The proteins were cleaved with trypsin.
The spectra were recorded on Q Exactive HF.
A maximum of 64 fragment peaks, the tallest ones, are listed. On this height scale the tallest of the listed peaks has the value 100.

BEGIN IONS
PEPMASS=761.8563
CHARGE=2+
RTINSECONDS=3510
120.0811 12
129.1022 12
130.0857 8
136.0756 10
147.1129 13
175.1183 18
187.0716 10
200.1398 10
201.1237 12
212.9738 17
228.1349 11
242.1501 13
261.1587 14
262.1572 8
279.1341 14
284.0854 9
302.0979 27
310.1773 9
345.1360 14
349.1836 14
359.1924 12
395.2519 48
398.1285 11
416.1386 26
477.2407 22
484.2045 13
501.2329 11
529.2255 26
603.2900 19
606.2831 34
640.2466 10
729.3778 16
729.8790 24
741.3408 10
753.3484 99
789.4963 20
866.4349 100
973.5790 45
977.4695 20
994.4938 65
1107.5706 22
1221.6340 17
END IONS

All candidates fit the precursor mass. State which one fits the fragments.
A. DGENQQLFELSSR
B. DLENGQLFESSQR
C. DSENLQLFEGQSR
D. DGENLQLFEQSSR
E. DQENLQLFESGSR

Choice D, DGENLQLFEQSSR.

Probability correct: 90%
Marked peaks:
866.4349: y_7
753.3484: y_6
994.4938: y_8
606.2831: y_5
302.0979: b_3
416.1386: b_4
529.2255: b_5
477.2407: y_4
1107.5706: y_9
977.4695: y_8-NH3
175.1183: y_1
1221.6340: y_10
349.1836: y_3
261.1587: internal-LF
242.1501: internal-LQ
120.0811: F immonium
398.1285: b_4-H2O
228.1349: internal-NL
501.2329: a_5
187.0716: internal-GE
640.2466: b_6-NH3
200.1398: internal-NL-CO
284.0854: b_3-H2O